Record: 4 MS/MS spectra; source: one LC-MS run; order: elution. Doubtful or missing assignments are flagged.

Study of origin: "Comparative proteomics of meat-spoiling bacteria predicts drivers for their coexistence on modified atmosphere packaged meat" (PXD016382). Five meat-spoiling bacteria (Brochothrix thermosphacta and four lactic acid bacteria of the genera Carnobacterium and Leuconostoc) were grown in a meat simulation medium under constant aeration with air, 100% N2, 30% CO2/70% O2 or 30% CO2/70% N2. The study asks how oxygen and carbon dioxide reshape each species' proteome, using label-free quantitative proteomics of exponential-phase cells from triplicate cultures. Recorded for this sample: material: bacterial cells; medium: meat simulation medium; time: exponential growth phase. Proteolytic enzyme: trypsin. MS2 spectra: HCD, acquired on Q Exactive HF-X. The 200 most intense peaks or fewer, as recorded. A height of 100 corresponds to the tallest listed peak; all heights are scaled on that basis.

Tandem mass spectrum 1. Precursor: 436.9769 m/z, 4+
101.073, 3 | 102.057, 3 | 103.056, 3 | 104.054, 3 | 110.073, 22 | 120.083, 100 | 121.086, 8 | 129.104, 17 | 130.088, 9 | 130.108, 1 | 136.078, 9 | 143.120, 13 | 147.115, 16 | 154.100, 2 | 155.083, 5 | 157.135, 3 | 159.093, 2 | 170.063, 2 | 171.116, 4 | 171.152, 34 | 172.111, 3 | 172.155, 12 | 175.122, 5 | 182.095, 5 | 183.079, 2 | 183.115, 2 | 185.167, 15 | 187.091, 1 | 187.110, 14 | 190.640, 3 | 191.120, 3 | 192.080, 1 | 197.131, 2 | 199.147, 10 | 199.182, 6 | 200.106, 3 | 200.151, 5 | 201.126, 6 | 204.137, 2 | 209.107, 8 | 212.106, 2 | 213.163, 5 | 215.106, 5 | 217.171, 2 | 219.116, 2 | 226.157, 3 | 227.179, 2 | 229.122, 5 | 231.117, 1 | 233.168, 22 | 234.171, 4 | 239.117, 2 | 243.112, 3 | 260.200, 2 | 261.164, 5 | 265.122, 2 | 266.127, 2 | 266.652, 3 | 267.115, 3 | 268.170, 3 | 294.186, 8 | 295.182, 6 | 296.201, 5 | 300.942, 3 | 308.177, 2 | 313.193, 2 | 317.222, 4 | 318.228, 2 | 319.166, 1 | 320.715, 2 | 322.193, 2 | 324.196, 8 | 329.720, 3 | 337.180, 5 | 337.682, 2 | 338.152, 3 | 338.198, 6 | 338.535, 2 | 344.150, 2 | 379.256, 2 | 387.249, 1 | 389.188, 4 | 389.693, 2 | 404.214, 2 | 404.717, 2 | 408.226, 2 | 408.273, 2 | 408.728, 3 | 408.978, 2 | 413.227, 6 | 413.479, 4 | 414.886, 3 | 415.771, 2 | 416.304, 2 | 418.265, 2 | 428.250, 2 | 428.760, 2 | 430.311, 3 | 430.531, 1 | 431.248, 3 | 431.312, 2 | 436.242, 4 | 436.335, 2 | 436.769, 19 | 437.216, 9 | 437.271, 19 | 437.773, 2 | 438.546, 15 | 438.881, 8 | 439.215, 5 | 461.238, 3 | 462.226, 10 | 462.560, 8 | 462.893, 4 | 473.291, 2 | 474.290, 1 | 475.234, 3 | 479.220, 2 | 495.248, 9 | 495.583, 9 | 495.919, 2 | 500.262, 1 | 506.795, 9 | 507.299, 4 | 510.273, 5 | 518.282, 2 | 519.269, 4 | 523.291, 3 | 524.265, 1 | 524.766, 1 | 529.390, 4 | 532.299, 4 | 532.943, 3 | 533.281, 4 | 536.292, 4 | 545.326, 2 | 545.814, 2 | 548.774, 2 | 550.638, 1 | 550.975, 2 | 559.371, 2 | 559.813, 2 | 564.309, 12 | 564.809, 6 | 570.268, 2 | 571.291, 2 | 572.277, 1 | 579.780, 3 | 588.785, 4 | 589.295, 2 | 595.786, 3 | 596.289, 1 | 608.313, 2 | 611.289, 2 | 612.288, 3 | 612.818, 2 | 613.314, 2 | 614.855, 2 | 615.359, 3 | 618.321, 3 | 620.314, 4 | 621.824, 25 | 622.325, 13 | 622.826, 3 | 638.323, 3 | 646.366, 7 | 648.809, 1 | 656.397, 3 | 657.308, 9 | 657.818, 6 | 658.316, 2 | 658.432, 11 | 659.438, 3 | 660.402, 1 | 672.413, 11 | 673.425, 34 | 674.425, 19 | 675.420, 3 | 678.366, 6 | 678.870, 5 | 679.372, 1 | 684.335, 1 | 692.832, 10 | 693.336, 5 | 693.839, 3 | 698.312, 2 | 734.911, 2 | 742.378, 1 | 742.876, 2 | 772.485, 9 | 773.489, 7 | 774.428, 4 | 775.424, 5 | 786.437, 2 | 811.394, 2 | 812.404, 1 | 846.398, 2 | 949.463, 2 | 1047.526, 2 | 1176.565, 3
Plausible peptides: unidentified

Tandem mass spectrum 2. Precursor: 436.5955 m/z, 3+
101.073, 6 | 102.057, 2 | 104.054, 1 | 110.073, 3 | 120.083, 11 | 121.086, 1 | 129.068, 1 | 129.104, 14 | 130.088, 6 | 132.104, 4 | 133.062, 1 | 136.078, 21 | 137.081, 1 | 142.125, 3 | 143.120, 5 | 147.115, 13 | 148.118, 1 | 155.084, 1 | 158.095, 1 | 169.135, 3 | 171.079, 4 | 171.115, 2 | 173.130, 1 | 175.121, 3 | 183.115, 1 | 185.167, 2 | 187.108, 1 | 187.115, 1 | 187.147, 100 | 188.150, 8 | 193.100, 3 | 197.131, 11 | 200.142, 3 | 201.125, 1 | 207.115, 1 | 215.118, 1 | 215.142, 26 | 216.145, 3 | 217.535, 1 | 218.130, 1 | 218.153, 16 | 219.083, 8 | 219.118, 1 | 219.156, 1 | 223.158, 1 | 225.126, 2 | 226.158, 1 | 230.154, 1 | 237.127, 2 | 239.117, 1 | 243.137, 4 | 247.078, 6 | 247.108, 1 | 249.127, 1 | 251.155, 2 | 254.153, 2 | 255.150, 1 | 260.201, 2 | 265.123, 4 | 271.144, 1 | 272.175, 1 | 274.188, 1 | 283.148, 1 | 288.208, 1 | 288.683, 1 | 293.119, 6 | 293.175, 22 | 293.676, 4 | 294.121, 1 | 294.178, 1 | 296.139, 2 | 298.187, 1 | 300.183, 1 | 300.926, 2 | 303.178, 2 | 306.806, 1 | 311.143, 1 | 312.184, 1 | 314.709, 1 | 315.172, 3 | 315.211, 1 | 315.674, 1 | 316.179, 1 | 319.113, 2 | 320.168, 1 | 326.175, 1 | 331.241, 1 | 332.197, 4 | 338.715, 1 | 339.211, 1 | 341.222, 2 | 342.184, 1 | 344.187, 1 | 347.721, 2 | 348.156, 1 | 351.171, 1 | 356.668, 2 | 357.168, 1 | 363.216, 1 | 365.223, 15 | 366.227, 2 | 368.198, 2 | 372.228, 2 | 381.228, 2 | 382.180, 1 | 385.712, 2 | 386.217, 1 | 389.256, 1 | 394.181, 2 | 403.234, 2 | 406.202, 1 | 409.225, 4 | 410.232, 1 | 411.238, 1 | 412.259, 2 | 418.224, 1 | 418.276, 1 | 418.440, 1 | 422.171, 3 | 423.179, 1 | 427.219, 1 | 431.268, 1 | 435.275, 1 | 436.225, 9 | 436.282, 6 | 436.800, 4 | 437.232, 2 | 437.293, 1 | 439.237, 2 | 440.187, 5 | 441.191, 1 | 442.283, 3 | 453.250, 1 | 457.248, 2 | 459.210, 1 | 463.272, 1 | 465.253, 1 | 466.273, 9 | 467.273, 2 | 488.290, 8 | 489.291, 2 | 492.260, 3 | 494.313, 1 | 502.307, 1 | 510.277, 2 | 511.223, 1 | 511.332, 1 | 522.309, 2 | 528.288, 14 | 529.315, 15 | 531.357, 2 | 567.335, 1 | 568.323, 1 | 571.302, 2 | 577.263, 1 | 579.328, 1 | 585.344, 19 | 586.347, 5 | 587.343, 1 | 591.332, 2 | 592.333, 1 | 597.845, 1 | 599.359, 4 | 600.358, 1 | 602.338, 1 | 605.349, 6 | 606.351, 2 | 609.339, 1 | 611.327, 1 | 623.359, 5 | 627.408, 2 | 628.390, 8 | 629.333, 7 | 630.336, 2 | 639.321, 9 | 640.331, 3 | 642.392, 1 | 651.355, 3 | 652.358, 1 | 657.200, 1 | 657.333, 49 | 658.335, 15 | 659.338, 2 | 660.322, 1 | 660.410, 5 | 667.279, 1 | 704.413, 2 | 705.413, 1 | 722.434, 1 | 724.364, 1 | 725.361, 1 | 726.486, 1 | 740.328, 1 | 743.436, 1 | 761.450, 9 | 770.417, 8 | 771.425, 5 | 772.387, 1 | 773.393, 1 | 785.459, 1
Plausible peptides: unassigned

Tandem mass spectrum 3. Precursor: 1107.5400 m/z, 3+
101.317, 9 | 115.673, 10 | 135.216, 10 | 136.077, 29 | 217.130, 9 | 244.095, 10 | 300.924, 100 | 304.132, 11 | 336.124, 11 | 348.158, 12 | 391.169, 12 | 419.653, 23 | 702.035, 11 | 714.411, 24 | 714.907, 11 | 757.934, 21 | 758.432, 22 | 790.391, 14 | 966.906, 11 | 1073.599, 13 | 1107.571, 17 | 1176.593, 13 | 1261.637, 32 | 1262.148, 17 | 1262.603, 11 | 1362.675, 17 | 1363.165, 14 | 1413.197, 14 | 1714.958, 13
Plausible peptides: not identified

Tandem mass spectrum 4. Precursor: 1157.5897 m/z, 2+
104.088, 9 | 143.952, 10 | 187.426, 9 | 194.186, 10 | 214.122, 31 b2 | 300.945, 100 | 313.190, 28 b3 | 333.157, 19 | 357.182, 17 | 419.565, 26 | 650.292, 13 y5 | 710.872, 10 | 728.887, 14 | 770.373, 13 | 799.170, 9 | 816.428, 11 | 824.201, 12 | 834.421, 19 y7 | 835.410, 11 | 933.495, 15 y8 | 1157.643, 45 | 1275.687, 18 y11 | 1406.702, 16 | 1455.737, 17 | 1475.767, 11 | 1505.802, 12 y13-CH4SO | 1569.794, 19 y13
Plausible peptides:
1. VNVLGMMYMTQLVALQM[+15.9949]AER: 0.90